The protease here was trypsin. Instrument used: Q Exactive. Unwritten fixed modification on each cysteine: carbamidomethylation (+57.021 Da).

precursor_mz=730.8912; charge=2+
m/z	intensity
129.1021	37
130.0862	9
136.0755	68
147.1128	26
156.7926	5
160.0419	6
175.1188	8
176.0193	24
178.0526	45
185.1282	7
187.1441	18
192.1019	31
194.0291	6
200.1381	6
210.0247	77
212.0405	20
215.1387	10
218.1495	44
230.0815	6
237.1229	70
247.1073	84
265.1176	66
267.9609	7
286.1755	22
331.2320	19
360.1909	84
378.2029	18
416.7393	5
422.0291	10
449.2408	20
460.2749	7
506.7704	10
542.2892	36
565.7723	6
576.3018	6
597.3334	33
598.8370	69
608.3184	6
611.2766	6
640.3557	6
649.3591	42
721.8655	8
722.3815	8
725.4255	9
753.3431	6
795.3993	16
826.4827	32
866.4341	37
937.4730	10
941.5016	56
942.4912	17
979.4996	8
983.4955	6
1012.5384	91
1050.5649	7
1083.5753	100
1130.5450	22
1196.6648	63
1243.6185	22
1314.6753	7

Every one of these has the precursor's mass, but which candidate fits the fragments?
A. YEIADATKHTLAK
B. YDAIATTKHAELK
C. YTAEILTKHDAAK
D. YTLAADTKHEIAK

Final answer: D, YTLAADTKHEIAK. Counting the matched b and y ions gives 8 for A, 7 for B, 8 for C and 22 for D.

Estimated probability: 99%
Marked peaks: 1083.58 is y10, 1012.54 is y9, 247.11 is b2-18, 360.19 is b3-18, 237.12 is a2, 598.84 is y11(2+), 136.08 is immonium Y, 265.12 is b2, 1196.66 is y11, 941.50 is y8, 218.15 is y2, 649.36 is y12(2+), 129.10 is y1-18, 542.29 is y10(2+), 597.33 is y5, 826.48 is y7, 147.11 is y1, 1130.55 is b10, 286.18 is internal TLA, 1243.62 is b11, 449.24 is b4, 331.23 is y3, 378.20 is b3, 187.14 is internal TL-28, 215.14 is internal TL, 506.77 is y9(2+), 725.43 is y6, 130.09 is y1-17, 722.38 is prec-17(2+), 460.27 is y4, 185.13 is internal LA, 1314.68 is b12, 983.50 is b9-18, 565.77 is b10(2+), 640.36 is y12-18(2+), 200.14 is y2-18